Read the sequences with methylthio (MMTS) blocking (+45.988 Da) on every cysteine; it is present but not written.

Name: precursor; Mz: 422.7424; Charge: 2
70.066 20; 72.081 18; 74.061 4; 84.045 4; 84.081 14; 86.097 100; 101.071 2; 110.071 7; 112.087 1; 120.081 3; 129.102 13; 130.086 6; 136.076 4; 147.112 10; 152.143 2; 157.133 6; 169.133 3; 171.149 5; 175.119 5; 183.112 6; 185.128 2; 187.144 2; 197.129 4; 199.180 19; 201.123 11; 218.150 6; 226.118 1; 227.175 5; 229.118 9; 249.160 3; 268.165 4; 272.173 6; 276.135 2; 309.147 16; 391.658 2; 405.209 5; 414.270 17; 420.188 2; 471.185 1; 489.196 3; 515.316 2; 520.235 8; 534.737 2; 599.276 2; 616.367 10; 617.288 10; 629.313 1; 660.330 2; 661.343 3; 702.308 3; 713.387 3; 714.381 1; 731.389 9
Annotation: y1+ +K at 147.112 | y2+ +A at 218.150 | y4+ +PV at 414.270 | y5+ +T at 515.316 | y6+ +T at 616.367 | y7+ +D at 731.389 | b2+ +LD at 229.118 | y1-H2O+ at 129.102 | y1-NH3+ at 130.086 | y5-H2O++ at 249.160 | y7-H2O+ at 713.387 | a2+ at 201.123 | int. PV-CO at 169.133 | int. PV at 197.129 | int. PVA at 268.165 | imm. P at 70.066 | imm. V at 72.081 | imm. T at 74.061 | imm. K-NH3 at 84.081 | imm. L/I at 86.097
Proposed peptide: LDTTPVAK
ID confidence: confident, 99%
Competing matches: nothing close
Monoisotopic mass: 843.4702 Da; Mass error: +0.1 ppm; Bond coverage: 6 of 7; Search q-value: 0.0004; Protein match: Ubiquitin carboxyl-terminal hydrolase 1 (UBP1, P25037); Position in protein: 270-277; Neutral mass: 843.470 Da

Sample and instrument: Sample source (organism): Saccharomyces cerevisiae. Sample conditions: material: whole cell lysate, affinity pulldown eluate; medium: YPD; time: mid-exponential phase. Proteolysis: trypsin. The mass spectrometer was Q Exactive.